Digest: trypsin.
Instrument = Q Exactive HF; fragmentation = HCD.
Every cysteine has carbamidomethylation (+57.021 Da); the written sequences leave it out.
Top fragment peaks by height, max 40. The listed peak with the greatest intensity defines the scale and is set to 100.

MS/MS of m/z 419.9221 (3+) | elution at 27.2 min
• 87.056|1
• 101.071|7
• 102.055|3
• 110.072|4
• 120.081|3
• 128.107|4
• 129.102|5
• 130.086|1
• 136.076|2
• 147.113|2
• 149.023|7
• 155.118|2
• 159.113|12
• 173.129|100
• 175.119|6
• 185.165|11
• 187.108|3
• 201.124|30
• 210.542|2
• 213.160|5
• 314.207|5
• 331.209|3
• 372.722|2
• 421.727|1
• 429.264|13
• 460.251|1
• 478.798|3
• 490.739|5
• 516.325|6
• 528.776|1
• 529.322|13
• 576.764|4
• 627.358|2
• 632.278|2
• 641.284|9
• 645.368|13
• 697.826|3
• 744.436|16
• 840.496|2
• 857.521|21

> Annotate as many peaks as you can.
Imm-N (87.056); Imm-E (102.055); y1-H2O (129.102); y1-NH3 (130.086); y1 (147.113); a2 (173.129); int(VL-CO) (185.165); b2 (201.124); int(VL) (213.160); int(TVL) (314.207); y6++ (372.722); y7++ (429.264); y8++ (478.798); y4 (516.325); y9++ (529.322); y5-H2O (627.358); y5 (645.368); y6 (744.436); y7-NH3 (840.496); y7 (857.521)

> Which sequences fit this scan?
TVTVLVENRVK
Conf.: 0.99
Lower-ranked matches: -

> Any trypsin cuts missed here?
It contains 1, located after R9.

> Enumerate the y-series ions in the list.
y1, y4, y5, y6, y7, y8 and y9.

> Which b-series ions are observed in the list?
b2.